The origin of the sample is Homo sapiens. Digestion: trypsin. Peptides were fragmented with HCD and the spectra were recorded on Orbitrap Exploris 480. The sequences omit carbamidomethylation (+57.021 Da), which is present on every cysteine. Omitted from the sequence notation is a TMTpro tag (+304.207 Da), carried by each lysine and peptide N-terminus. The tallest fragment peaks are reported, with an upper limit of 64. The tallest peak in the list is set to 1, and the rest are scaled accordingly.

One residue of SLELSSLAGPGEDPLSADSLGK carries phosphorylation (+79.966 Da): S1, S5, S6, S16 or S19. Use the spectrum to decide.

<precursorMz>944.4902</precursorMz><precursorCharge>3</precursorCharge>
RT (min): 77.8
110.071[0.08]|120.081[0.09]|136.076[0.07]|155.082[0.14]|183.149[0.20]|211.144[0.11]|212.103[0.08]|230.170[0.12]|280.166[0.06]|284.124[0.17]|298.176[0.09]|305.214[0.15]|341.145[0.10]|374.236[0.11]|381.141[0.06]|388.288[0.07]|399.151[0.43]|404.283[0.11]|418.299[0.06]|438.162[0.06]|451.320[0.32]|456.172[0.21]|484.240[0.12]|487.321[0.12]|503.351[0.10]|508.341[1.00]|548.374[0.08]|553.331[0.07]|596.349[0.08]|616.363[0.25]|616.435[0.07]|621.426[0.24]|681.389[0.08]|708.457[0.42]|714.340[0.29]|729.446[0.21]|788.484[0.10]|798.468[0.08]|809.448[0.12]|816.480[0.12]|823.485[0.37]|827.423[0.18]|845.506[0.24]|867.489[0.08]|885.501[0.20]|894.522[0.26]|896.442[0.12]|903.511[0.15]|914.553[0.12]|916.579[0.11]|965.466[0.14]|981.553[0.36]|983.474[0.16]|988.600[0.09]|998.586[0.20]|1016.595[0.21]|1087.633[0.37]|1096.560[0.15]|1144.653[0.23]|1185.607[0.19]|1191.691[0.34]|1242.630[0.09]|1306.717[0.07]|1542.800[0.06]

The peptide is S[Phospho]LELSSLAGPGEDPLSADSLGK, with the modification on S1. Checked against b3 at 714.340 and b4 at 827.423: S1 fits, no fit for S5. Fits S1, not S6: b3 at 714.340 and b4 at 827.423. Placement on S1 fits b3 at 714.340, y7 at 981.553 and y9 at 1191.691; placement on S16 does not.

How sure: near certain
Peak identities: GP internal 155.08 | PL-CO internal 183.15 | PL internal 211.14 | GPG internal 212.10 | PLS-H2O internal 280.17 | PGE internal 284.12 | PLS internal 298.18 | whole tag 305.21 | GPGE internal 341.15 | PGED internal 399.15 | y1 451.32 | PLSAD internal 484.24 | b2-H3PO4 487.32 | y2 508.34 | y9++ 596.35 | b3-H3PO4 616.36 | y3 621.43 | y4 708.46 | b3 714.34 | b4-H3PO4 729.45 | b5-H3PO4 816.48 | y5 823.49 | b4 827.42 | y6 894.52 | b5-H2O 896.44 | b6-H3PO4 903.51 | y7 981.55 | b6-H2O 983.47 | b7-H3PO4 1016.60 | b8-H3PO4 1087.63 | b7-H2O 1096.56 | b9-H3PO4 1144.65 | b8 1185.61 | y9 1191.69 | b9 1242.63 | y10 1306.72 | b13-H3PO4 1542.80